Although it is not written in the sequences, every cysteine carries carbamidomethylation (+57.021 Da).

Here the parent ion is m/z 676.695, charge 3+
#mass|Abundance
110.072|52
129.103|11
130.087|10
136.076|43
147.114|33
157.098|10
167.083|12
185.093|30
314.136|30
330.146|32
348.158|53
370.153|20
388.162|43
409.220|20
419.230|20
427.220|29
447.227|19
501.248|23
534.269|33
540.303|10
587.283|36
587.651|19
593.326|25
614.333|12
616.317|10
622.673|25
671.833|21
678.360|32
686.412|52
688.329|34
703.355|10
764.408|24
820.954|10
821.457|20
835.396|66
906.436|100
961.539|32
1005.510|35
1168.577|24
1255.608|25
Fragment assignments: 110.072 (imm(H)), 129.103 (y1-18), 130.087 (y1-17), 136.076 (imm(Y)), 147.114 (y1), 314.136 (int. PSE), 370.153 (b3-18), 388.162 (b3), 427.220 (int. PSEL), 501.248 (b4), 534.269 (b9^2+), 540.303 (int. PSELI), 593.326 (y15^3+), 614.333 (b5), 671.833 (b11^2+), 686.412 (y6), 764.408 (y13^2+), 820.954 (y14^2+), 821.457 (y14^2+ M+1), 961.539 (y8)
Possible sequences:
1. YSHLITSHQFQPSELIK (good, 90%)
Modifications: none | Calculated monoisotopic mass: 2027.0476 Da | Matched intensity: 46% | Protein match: Beta-1,3-galactosyltransferase 2 (B3GALT2, O43825) | Location: 376-392

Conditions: Sample: Homo sapiens. The digest was prepared with trypsin. Peptides were fragmented with HCD.